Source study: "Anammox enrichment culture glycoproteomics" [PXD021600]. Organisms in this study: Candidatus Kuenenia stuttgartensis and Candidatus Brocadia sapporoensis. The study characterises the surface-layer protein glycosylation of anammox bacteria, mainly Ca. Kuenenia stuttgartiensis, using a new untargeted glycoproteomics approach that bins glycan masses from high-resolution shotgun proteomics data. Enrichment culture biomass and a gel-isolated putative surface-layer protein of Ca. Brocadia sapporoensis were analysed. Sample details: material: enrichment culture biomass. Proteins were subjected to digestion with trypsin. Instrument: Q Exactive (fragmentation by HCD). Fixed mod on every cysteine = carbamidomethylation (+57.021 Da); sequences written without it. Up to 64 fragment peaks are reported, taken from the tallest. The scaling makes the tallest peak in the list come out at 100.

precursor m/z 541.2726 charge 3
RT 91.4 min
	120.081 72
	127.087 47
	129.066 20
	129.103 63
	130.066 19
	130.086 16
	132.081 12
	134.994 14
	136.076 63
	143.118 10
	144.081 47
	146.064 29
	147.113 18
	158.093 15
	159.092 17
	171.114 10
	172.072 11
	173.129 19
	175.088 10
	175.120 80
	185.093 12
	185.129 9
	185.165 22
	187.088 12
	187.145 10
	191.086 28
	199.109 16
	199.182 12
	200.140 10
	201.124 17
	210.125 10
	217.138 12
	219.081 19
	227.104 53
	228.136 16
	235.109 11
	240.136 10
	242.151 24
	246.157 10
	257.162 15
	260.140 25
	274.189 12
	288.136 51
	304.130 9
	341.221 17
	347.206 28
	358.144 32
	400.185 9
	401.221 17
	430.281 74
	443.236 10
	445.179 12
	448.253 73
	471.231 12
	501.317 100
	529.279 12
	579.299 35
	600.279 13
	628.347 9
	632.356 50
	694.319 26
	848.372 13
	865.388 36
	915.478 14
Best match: TWIQVIGNDM(ox)TTAR, 95%
PTMs: oxidation on M10
Calculated mass: 1620.7930 Da
Error: +1.8 ppm
Share of listed intensity explained: 23%
Bonds covered: 8 of 13
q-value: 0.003
Precursor neutral mass: 1620.796 Da
Order not fixed by the main ion series: T1-W2, I6-M10
Matched peaks: 175.120 [y1 +R]; 246.157 [y2 +A]; 347.206 [y3 +T]; 448.253 [y4 +T]; 288.136 [b2 +TW]; 401.221 [b3 +I]; 529.279 [b4 +Q]; 628.347 [b5 +V]; 158.093 [y1-NH3]; 260.140 [a2]; 341.221 [int(IQV)]; 400.185 [int(IGND)]; 159.092 [imm(W)]